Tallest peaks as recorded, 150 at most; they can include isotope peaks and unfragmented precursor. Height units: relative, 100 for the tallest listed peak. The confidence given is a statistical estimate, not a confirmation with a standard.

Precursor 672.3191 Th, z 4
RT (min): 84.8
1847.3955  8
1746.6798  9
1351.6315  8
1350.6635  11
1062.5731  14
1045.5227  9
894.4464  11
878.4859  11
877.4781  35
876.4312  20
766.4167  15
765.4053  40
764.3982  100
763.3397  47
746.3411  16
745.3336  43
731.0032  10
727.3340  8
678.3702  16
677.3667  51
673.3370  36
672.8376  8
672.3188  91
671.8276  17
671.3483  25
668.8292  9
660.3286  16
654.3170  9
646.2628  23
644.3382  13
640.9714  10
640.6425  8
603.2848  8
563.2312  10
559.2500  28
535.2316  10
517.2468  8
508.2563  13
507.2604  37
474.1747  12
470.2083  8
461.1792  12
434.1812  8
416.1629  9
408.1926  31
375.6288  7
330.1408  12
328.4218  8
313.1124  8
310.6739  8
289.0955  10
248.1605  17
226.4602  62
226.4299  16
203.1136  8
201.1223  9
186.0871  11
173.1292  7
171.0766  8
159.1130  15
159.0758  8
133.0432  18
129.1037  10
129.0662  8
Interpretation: TGPC(+57.02)FTVISNQMC(+57.02)QGQLSGIVC(+57.02)TK
Confidence: very strong
Mods: carbamidomethylation on C4, carbamidomethylation on C13 and carbamidomethylation on C22 | Chemical formula: C111H184N32O37S4 | Monoisotopic mass: 2685.2383 Da | Precursor error: +3.3 ppm | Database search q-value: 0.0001 | Source protein: Fibrillin-1 (FBN1, P35555) | Taxon: Homo sapiens | Measured neutral mass: 2685.247 Da
Peak identities:
y2 248.1605
y3 408.1926
y4 507.2604
y5^2 310.6739
y6 677.3667
y7 764.3982
y8 877.4781
y10 1062.5731
y12 1350.6635
b2 159.0758
b4 416.1629
b5 563.2312
b7 763.3397
b8 876.4312
y1-H2O 129.1037
y6-NH3 660.3286
y10-NH3 1045.5227
b6-H2O 646.2628
b7-H2O 745.3336
a5 535.2316
p^4 672.3188
internal-TV-CO 173.1292
internal-QG 186.0871
internal-TV 201.1223
internal-C(+57.02)Q 289.0955
internal-SNQ 330.1408
internal-SNQM 461.1792
internal-C(+57.02)QGQ 474.1747
immonium C(cam) 133.0432
y6 M+1 678.3702
b7-H2O M+1 746.3411
y7 M+1 765.4053
y8 M+1 878.4859

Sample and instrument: The sample originates from Homo sapiens. The study develops injectable hydrogels from decellularized human placental extracellular matrix, with and without tannic acid crosslinking, for wound healing. Proteomics was used to characterise the protein content of the decellularized placental matrix; the runs form no compared groups. Experimental condition: material: decellularized placental extracellular matrix. The proteins had been digested by trypsin. Mass spectrometer used: Orbitrap Exploris 480.